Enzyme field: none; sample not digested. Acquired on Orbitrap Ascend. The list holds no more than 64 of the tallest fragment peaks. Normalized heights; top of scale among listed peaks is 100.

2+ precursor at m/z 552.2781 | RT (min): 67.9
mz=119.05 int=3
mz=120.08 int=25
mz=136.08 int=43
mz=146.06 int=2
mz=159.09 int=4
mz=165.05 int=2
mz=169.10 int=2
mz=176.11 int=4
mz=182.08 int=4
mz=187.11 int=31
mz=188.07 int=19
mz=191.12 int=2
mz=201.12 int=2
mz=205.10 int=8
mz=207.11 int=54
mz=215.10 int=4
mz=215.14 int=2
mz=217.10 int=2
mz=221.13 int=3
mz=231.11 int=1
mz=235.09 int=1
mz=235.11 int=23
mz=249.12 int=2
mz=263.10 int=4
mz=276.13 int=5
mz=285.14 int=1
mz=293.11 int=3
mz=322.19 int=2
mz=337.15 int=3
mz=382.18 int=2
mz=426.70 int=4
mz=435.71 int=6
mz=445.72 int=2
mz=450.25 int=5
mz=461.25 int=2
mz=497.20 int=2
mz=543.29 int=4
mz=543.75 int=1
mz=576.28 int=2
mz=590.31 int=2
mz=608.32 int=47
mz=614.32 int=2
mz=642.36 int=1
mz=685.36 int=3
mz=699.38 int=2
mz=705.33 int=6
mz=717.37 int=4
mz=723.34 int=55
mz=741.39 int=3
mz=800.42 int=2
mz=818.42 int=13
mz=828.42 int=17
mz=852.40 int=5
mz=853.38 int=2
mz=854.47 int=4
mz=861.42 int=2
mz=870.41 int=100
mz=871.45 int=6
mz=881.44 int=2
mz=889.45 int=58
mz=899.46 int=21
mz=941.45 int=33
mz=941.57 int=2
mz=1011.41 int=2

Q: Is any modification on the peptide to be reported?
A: No, none to report.

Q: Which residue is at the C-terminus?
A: Tryptophan, symbol W.

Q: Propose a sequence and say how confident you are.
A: DVATRVGEAW
Confidence in the match: 99%

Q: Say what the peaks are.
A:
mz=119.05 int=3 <n/a>
mz=120.08 int=25 <n/a>
mz=136.08 int=43 <n/a>
mz=146.06 int=2 <n/a>
mz=159.09 int=4 <imm. W>
mz=165.05 int=2 <n/a>
mz=169.10 int=2 <n/a>
mz=176.11 int=4 <n/a>
mz=182.08 int=4 <n/a>
mz=187.11 int=31 <a2>
mz=188.07 int=19 <n/a>
mz=191.12 int=2 <n/a>
mz=201.12 int=2 <n/a>
mz=205.10 int=8 <y1>
mz=207.11 int=54 <n/a>
mz=215.10 int=4 <b2>
mz=215.14 int=2 <n/a>
mz=217.10 int=2 <n/a>
mz=221.13 int=3 <n/a>
mz=231.11 int=1 <n/a>
mz=235.09 int=1 <n/a>
mz=235.11 int=23 <n/a>
mz=249.12 int=2 <n/a>
mz=263.10 int=4 <n/a>
mz=276.13 int=5 <y2>
mz=285.14 int=1 <n/a>
mz=293.11 int=3 <n/a>
mz=322.19 int=2 <n/a>
mz=337.15 int=3 <n/a>
mz=382.18 int=2 <n/a>
mz=426.70 int=4 <n/a>
mz=435.71 int=6 <n/a>
mz=445.72 int=2 <n/a>
mz=450.25 int=5 <n/a>
mz=461.25 int=2 <n/a>
mz=497.20 int=2 <n/a>
mz=543.29 int=4 <b5>
mz=543.75 int=1 <n/a>
mz=576.28 int=2 <n/a>
mz=590.31 int=2 <n/a>
mz=608.32 int=47 <n/a>
mz=614.32 int=2 <n/a>
mz=642.36 int=1 <b6>
mz=685.36 int=3 <n/a>
mz=699.38 int=2 <b7>
mz=705.33 int=6 <n/a>
mz=717.37 int=4 <y6>
mz=723.34 int=55 <n/a>
mz=741.39 int=3 <n/a>
mz=800.42 int=2 <n/a>
mz=818.42 int=13 <y7>
mz=828.42 int=17 <b8>
mz=852.40 int=5 <n/a>
mz=853.38 int=2 <n/a>
mz=854.47 int=4 <n/a>
mz=861.42 int=2 <n/a>
mz=870.41 int=100 <n/a>
mz=871.45 int=6 <y8-H2O>
mz=881.44 int=2 <n/a>
mz=889.45 int=58 <y8>
mz=899.46 int=21 <b9>
mz=941.45 int=33 <n/a>
mz=941.57 int=2 <n/a>
mz=1011.41 int=2 <n/a>

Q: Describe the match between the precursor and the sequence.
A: A theoretical m/z of 552.2776 puts the error at +0.8 ppm.